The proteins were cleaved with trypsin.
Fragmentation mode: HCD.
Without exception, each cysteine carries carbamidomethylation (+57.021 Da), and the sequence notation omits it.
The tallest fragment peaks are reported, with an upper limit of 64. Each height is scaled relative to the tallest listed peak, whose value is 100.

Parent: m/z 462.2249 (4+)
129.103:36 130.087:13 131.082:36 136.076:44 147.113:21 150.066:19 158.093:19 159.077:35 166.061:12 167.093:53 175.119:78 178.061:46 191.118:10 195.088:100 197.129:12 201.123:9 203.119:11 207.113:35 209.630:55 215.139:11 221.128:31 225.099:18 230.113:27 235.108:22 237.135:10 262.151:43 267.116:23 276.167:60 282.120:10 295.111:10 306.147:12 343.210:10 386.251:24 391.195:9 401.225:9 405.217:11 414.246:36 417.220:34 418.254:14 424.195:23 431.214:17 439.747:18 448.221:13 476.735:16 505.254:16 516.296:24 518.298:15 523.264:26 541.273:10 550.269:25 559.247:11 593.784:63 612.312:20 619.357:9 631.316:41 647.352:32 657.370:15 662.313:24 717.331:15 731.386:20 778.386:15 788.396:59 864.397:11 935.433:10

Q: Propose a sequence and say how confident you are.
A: GHSAAVHSFAFSNDSRR
Confidence: 99%

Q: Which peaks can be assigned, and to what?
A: 175.119 y1, 418.254 y3, 209.630 y3++, 476.735 y8++, 550.269 y9++, 593.784 y10++, 662.313 y11++, 195.088 b2, 282.120 b3, 424.195 b5, 523.264 b6, 158.093 y1-NH3, 401.225 y3-NH3, 717.331 y6-NH3, 864.397 y7-NH3, 935.433 y8-NH3, 505.254 b6-H2O, 167.093 a2, 230.113 internal-SAA, 306.147 internal-SFA

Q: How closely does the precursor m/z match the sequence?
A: The calculated value is m/z 462.2239, and the resulting error is +2.1 ppm.

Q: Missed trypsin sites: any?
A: Cleavage was missed after R16, for a total of 1.

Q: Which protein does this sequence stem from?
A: Transducin beta-like protein 2 (TBL2, Q9Y4P3), residues 277 to 293.

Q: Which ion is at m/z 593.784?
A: The m/z 593.784 peak is y10++, meaning the last 10 residues (SFAFSNDSRR), charge 2+.